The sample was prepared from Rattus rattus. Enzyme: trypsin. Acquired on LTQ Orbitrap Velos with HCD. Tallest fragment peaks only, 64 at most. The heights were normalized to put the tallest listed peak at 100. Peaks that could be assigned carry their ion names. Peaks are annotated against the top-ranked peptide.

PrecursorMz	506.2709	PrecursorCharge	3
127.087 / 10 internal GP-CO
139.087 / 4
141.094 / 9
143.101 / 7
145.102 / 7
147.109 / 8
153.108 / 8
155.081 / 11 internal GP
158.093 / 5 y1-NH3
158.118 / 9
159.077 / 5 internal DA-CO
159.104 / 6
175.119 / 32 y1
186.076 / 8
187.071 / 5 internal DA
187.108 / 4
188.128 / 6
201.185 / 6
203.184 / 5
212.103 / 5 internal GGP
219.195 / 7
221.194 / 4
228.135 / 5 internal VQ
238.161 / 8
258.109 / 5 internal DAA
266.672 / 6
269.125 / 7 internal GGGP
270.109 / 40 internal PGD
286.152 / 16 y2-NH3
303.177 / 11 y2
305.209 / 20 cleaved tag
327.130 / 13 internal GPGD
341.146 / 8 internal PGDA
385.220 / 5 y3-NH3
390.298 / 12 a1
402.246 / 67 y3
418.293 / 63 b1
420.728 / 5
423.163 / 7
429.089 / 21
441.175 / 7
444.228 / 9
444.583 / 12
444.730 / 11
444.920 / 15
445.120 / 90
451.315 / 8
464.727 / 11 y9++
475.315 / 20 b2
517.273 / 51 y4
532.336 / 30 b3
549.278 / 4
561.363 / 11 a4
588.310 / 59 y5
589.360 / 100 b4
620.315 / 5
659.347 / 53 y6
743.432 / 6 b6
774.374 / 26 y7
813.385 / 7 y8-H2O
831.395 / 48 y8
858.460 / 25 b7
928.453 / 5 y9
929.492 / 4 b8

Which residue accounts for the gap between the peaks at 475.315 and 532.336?
gap=57.021; residue=glycine (G); residue mass=57.021

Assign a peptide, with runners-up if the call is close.
(+304.21)-IGGGPGDAADVQR, 0.99